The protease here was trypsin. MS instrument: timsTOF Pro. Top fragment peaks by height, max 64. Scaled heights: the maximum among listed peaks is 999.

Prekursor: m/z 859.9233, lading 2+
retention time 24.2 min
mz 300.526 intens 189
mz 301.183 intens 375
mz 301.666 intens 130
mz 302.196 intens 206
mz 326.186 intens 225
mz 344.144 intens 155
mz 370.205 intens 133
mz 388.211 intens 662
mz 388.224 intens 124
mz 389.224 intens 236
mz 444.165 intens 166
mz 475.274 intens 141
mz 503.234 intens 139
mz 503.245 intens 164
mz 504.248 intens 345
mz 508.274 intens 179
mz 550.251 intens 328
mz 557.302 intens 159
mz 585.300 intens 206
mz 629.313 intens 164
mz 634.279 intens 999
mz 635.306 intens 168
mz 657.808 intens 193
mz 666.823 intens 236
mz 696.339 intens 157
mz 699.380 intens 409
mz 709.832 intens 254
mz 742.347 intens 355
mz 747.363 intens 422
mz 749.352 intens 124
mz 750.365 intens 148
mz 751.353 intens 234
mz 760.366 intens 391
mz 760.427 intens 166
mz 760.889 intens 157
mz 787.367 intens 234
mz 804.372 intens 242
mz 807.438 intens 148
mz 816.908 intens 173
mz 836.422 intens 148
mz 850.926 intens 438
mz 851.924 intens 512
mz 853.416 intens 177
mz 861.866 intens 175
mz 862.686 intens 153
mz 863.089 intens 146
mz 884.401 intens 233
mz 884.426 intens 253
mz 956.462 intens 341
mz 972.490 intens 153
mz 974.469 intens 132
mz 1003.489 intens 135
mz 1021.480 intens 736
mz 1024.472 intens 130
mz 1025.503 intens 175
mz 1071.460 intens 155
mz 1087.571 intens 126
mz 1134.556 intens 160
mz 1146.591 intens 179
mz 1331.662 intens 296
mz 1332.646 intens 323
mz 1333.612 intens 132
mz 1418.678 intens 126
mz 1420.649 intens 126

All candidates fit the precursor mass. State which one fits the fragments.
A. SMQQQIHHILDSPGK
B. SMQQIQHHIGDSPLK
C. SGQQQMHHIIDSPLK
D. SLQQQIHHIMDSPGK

Chosen: D (SLQQQIHHIMDSPGK).

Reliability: very high
Explained peaks: y6 (634.279), y9 (1021.480), p-H2O²⁺ (850.926), y7 (747.363), y3 (301.183), b11 (1331.662), b12²⁺ (709.832), y8 (884.426), y13-NH3²⁺ (751.353), b5 (585.300), b11-NH3²⁺ (657.808), y5 (503.245), y10 (1134.556), a5 (557.302), b8 (972.490), y9-H2O (1003.489), y4-H2O (370.205), b12 (1418.678), y4 (388.224), b13-H2O²⁺ (749.352)